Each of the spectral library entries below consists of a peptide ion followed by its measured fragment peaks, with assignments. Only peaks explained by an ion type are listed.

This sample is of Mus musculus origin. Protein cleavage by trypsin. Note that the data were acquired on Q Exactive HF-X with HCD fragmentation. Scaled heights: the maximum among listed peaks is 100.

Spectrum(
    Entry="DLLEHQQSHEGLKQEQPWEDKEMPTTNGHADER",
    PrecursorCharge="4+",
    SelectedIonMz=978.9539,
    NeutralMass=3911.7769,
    peak_mz=[304.161,342.202,413.181,490.224,549.252,580.305,608.302,609.284,614.772,694.333,736.363,743.341,758.380,798.345,886.924,899.401,1006.941,1097.494,1102.507,1228.541,1357.577,1387.663,1408.647,1600.695],
    i=[67,9,4,6,24,5,10,8,9,9,9,11,13,12,11,13,29,100,11,24,16,9,9,5],
    ann=["y2","b3","int(PWE)","y4","y10 2+","a5","b5","b10 2+","y11 2+","b12 2+","b6","y13 2+","b13 2+","y7","b15 2+","y8","y17 2+","y10","y28 3+","y11","y12","b12","b23 2+","y14"]
)
Estimated confidence: very high, 99%